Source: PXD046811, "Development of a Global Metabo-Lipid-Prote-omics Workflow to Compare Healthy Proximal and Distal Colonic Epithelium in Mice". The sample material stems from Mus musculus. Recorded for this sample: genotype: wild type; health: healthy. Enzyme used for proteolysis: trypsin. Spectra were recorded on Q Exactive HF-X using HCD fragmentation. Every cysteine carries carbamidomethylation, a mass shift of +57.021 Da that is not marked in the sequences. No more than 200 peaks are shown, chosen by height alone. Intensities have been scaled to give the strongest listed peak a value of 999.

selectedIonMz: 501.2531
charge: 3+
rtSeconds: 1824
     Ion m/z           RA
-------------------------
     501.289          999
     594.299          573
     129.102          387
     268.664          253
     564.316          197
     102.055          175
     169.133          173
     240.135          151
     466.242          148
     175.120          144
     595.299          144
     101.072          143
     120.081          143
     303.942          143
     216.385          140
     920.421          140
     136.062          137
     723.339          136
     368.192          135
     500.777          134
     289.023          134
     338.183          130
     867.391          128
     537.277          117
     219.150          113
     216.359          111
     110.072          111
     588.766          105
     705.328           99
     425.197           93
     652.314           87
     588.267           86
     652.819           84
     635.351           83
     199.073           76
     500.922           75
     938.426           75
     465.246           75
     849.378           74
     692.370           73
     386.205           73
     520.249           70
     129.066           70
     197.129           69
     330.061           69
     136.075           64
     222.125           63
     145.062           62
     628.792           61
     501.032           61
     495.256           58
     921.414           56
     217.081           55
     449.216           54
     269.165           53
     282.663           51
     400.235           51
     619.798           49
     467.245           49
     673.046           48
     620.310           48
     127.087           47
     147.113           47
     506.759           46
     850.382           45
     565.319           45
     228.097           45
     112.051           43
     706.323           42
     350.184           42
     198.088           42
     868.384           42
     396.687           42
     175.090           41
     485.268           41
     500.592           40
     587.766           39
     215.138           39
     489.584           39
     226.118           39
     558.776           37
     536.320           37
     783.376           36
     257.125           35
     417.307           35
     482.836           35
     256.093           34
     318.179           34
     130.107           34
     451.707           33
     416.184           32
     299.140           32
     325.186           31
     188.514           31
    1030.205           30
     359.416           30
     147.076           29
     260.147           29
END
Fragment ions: 120.081 F immonium; 129.102 y(1)-H2O; 130.107 y(1)-H2O iso1; 147.113 y(1); 318.179 b(3); 396.687 y(6)-H2O++; 425.197 y(7)-H2O++; 495.256 parent-H2O+++; 520.249 y(4)-NH3; 536.320 a(5); 537.277 y(4); 564.316 b(5); 565.319 b(5) iso1; 635.351 b(6); 692.370 b(7); 849.378 y(7)-H2O; 850.382 y(7)-H2O iso1; 867.391 y(7); 920.421 y(8)-H2O; 938.426 y(8)
Candidates: {"GFLVFAGCLM[Oxidation]KDK": "fairly high, 85%"}
PTMs: oxidation on M10 | Chemical formula: C68H108N16O18S2 | Cleavages seen: 6 of 12 | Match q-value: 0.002 | Protein match: D-beta-hydroxybutyrate dehydrogenase, mitochondrial (Bdh1, Q80XN0) | Protein's organism: Mus musculus | Precursor neutral mass: 1500.737 Da | Residues whose order the peaks leave open: G1-L3, V4-F5, C8-L9, M10-D12